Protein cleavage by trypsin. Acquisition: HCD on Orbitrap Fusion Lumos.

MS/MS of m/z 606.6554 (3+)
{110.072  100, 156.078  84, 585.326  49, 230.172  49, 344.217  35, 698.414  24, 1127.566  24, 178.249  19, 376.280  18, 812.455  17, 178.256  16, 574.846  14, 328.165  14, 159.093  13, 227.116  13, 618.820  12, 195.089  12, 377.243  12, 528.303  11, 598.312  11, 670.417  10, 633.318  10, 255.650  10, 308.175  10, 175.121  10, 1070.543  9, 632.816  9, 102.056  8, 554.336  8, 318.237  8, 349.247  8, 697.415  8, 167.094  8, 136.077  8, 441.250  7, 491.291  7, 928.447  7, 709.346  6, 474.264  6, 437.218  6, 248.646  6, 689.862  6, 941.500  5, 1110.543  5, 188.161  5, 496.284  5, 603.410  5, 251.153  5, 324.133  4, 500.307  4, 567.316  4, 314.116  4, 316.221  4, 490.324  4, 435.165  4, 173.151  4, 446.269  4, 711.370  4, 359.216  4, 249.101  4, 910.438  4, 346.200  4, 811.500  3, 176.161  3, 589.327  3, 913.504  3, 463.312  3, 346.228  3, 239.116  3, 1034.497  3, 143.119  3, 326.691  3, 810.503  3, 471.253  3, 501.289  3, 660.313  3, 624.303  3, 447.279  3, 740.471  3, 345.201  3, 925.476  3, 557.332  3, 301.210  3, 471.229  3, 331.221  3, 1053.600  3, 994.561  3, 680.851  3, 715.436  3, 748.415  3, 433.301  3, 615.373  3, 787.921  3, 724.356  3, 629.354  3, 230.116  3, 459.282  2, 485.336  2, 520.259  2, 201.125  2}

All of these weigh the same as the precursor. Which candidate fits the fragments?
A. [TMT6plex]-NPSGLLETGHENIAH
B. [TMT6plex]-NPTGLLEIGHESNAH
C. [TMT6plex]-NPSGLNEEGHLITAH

C, peptide [TMT6plex]-NPSGLNEEGHLITAH. The number of matched b and y ions is 7 for A, 3 for B and 16 for C.

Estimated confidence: 0.99
Fragment annotation: 156.078: y(1) | 227.116: y(2) | 328.165: y(3) | 441.250: y(4) | 554.336: y(5) | 346.200: y(6)++ | 748.415: y(7) | 344.217: b(1) | 528.303: b(3) | 585.326: b(4) | 698.414: b(5) | 812.455: b(6) | 941.500: b(7) | 1070.543: b(8) | 1127.566: b(9) | 632.816: b(10)++ | 567.316: b(4)-H2O | 1110.543: b(9)-NH3 | 624.303: b(10)-NH3++ | 680.851: b(11)-NH3++ | 316.221: a(1) | 500.307: a(3) | 557.332: a(4) | 670.417: a(5) | 913.504: a(7) | 167.094: GH-CO internal | 195.089: GH internal | 251.153: HL internal | 308.175: GHL internal | 324.133: EGH internal | 437.218: EGHL internal | 102.056: imm. E | 110.072: imm. H | 230.172: tag ion | 633.318: b(10)++ isotope